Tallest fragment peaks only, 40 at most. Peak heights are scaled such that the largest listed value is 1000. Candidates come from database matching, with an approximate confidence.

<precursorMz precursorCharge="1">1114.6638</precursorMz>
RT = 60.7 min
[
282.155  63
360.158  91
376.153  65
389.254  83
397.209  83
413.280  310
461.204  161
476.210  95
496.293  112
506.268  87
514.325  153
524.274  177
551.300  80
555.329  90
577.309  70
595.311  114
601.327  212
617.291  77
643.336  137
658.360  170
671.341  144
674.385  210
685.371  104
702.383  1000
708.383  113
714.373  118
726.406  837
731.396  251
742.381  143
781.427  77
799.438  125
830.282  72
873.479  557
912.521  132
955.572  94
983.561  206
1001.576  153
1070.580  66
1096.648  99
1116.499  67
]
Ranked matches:
* KLFPDTPLAL - 0.99
Calculated monoisotopic mass: 1113.6434 Da | Error: +11.8 ppm | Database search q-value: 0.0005 | Taxon: Homo sapiens | Residues the ladder does not order: K1-L2, P4-D5
Assignments:
360.158: internal FPD
389.254: b3+
413.280: y4+
461.204: internal FPDT
514.325: y5+
524.274: internal PDTPL
595.311: internal PDTPLA
674.385: a6+
702.383: b6+
726.406: y7+
781.427: b7-H2O+
799.438: b7+
873.479: y8+
912.521: b8+
955.572: a9+
983.561: b9+
1096.648: prec-H2O+

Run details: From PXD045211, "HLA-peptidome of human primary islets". Derived from Homo sapiens. The sample: material: pancreatic islets; clinical group: non-diabetic donor; treatment: none (untreated); extract: HLA class I-bound peptides (W6/32 immunoprecipitation). The experiment did not involve protease digestion of the sample. Run on timsTOF SCP.